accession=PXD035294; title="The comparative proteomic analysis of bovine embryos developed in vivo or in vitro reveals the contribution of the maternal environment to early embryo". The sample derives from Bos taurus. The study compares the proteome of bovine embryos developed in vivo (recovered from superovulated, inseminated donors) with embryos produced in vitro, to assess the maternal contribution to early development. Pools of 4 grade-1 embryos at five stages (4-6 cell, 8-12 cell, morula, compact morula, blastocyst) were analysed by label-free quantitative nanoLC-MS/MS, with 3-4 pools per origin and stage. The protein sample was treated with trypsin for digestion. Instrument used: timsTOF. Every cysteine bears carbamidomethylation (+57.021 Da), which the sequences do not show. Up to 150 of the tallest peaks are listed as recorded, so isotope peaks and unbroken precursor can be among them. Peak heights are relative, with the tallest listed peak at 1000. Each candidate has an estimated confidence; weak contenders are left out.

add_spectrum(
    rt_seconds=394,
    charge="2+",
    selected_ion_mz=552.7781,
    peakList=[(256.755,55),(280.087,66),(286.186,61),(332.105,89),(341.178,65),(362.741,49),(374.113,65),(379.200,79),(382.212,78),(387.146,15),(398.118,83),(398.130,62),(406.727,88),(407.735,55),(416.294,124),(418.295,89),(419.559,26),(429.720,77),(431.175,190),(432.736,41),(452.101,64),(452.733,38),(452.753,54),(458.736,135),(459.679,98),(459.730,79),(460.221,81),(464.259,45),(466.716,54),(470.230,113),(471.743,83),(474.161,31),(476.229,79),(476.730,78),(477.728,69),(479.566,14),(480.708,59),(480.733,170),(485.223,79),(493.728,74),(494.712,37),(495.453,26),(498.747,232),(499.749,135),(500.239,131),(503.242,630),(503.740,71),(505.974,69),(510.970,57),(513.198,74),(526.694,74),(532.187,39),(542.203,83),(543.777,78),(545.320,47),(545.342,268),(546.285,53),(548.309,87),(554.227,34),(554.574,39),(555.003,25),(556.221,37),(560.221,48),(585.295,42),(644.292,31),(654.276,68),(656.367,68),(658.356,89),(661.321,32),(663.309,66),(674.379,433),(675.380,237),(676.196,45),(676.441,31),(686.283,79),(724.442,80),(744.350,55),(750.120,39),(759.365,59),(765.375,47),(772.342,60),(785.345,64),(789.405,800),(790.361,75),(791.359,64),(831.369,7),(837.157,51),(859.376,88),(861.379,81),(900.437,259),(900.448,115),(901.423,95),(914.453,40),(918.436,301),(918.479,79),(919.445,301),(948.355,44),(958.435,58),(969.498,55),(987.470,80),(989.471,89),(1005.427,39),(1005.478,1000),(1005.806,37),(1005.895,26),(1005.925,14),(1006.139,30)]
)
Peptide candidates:
1. VSEDEELRK: almost certain
Modifications: none; Elemental formula: C45H77N13O19; Calculated monoisotopic mass: 1103.5459 Da; Precursor mass error: -3.8 ppm; Intensity explained: 50%; Backbone bonds with an ion: 7 of 8; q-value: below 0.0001; Source protein: Tudor and KH domain-containing protein (TDRKH, A0AAA9SM86); Location: 194-202; Precursor neutral mass: 1103.542 Da; Order not fixed by the main ion series: L7-R8
Ion assignments: y(3) 416.29, y(4) 545.34, y(5) 674.38, y(6) 789.41, y(7) 918.44, y(7) 2+ 459.73, y(8) 1005.48, y(8) 2+ 503.24, b(4) 431.18, b(5) 560.22, b(8) 958.44, y(2)-NH3 286.19, y(5)-H2O 656.37, y(7)-H2O 900.44, y(7)-NH3 901.42, y(8)-H2O 987.47, b(5)-H2O 542.20, parent-H2O 2+ 543.78, SED internal 332.11, y(8) 2+ M+1 503.74, y(5) M+1 675.38, y(7) M+1 919.45